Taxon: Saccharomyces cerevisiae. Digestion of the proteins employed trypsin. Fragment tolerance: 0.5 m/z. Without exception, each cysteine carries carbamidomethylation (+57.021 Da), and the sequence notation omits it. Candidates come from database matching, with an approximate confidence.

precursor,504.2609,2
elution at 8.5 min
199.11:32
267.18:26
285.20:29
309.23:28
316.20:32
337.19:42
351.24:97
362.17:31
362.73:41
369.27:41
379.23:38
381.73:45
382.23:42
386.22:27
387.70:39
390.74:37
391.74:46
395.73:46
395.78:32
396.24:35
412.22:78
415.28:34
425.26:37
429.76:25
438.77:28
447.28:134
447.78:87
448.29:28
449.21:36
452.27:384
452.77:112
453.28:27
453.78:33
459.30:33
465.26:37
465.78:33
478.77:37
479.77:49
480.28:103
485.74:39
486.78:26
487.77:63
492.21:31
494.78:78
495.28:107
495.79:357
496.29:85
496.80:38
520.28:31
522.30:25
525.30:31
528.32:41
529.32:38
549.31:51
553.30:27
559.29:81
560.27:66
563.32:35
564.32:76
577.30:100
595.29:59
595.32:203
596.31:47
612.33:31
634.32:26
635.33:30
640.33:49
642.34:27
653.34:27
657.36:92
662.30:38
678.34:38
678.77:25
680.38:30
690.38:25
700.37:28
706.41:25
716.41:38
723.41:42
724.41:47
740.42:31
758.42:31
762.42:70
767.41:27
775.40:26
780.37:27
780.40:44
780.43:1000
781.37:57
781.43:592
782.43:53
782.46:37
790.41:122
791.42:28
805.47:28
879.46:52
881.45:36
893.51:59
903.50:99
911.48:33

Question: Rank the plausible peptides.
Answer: NLGKDEFGK [0.99]

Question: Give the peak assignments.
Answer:
| m/z | ion |
|---|---|
| 780.43 | y7 |
| 595.32 | y5 |
| 447.28 | y8^2+ |
| 495.28 | precursor-H2O^2+ |
| 480.28 | y4 |
| 577.30 | y5-H2O |
| 351.24 | y3 |
| 657.36 | b6 |
| 762.42 | y7-H2O |
| 893.51 | y8 |
| 781.37 | y7 iso1 |
| 640.33 | b6-NH3 |
| 596.31 | y5 iso1 |
| 723.41 | y6 |
| 528.32 | b5 |
| 396.24 | b4-NH3 |
| 285.20 | b3 |
| 267.18 | b3-H2O |
| 706.41 | y6-NH3 |